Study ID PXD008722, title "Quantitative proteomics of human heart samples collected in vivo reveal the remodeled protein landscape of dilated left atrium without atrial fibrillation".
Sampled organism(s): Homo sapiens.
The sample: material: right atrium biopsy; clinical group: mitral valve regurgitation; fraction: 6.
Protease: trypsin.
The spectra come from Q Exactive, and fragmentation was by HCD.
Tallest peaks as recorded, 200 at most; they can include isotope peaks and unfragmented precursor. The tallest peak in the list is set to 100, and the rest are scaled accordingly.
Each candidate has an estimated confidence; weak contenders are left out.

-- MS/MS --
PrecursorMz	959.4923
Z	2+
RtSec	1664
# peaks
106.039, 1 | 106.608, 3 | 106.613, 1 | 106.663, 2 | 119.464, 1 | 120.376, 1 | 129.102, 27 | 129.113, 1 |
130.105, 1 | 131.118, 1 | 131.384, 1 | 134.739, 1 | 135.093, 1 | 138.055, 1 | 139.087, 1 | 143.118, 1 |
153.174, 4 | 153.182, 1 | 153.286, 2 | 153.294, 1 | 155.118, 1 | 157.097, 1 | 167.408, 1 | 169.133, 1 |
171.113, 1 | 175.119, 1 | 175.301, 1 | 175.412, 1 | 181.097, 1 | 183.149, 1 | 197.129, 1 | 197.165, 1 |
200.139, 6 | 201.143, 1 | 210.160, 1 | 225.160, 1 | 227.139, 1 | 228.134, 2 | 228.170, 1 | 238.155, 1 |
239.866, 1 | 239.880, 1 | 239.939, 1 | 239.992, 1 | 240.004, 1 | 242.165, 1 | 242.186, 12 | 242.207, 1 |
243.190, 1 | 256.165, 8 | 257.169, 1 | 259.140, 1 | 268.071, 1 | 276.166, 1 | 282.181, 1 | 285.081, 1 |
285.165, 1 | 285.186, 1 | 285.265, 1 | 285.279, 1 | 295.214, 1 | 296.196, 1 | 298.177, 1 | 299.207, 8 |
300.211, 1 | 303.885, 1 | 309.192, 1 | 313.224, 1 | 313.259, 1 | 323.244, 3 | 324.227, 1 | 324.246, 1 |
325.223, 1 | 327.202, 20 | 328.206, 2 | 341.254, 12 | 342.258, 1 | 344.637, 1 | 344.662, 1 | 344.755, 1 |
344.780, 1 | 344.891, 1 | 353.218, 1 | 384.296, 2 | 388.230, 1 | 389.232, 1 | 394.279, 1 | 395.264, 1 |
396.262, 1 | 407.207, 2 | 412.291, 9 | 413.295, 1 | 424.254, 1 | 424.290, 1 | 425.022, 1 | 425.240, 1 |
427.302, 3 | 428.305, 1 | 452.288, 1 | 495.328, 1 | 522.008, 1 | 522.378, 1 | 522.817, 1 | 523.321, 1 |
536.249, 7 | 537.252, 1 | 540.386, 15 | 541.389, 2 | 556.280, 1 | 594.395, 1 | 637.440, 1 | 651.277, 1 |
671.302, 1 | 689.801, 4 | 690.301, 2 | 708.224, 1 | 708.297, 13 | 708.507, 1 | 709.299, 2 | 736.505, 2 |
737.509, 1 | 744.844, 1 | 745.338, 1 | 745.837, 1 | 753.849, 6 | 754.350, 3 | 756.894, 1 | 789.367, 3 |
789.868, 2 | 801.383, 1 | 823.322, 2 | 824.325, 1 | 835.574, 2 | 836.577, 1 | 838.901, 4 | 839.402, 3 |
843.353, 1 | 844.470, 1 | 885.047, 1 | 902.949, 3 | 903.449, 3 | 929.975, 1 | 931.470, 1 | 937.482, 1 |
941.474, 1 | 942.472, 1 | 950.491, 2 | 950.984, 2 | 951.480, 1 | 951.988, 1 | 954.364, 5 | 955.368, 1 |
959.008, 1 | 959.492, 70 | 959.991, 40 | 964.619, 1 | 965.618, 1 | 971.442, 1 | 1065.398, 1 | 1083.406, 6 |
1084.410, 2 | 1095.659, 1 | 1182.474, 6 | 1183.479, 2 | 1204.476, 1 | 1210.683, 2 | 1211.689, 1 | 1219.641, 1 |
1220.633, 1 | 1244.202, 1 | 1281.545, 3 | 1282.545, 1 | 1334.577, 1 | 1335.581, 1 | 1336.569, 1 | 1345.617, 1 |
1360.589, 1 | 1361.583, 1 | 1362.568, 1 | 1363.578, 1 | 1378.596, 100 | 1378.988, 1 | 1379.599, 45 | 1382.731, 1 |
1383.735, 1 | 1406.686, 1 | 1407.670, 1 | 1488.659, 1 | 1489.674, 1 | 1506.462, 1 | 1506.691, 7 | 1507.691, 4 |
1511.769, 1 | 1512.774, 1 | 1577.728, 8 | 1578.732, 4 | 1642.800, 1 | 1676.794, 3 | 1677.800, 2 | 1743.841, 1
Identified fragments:
175.119 y1
276.166 y2
407.207 y3
536.249 y4
651.277 y5
708.297 y6
823.322 y7
954.364 y8
1083.406 y9
1182.474 y10
1281.545 y11
1378.596 y12
689.801 y12^2
1506.691 y13
753.849 y13^2
1577.728 y14
789.367 y14^2
1676.794 y15
838.901 y15^2
902.949 y16^2
242.186 b2
341.254 b3
412.291 b4
540.386 b5
637.440 b6
736.505 b7
835.574 b8
964.619 b9
1095.659 b10
1210.683 b11
1382.731 b13
1511.769 b14
259.140 y2-NH3
1065.398 y9-H2O
1360.589 y12-H2O
1489.674 y13-NH3
744.844 y13-H2O^2
745.338 y13-NH3^2
225.160 b2-NH3
323.244 b3-H2O
324.227 b3-NH3
394.279 b4-H2O
395.264 b4-NH3
522.378 b5-H2O
313.259 a3
384.296 a4
708.507 a7
950.491 parent-H2O^2
959.492 parent^2
143.118 int VA-CO
169.133 int PV-CO
171.113 int VA
197.129 int PV
200.139 int AK
228.170 int KV
296.196 int PVV
299.207 int KVA
325.223 int KPV
396.262 int VAKP
424.290 int KPVV
425.240 int PVVE
427.302 int KVAK
556.280 int PVVEM
671.302 int PVVEMD
129.113 immonium R
201.143 int AK 13C
243.190 b2 13C
300.211 int KVA 13C
324.246 b3-H2O 13C
342.258 b3 13C
413.295 b4 13C
428.305 int KVAK 13C
537.252 y4 13C
541.389 b5 13C
690.301 y12^2 13C
709.299 y6 13C
737.509 b7 13C
745.837 y13-NH3^2 13C
754.350 y13^2 13C
789.868 y14^2 13C
824.325 y7 13C
836.577 b8 13C
839.402 y15^2 13C
903.449 y16^2 13C
955.368 y8 13C
959.991 parent^2 13C
965.618 b9 13C
1084.410 y9 13C
1183.479 y10 13C
1211.689 b11 13C
1282.545 y11 13C
1361.583 y12-H2O 13C
1379.599 y12 13C
1383.735 b13 13C
1507.691 y13 13C
1512.774 b14 13C
1578.732 y14 13C
1677.800 y15 13C
Possible peptides:
* IKVAKPVVEMDGDEMTR (prob. 0.99)
Formula: C81H140N22O27S2; Error: +0.0 ppm; Share of listed intensity explained: 83%; Backbone bonds with an ion: 16 of 16; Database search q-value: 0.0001; Observed mass: 1916.970 Da; Stretches of unproven order: none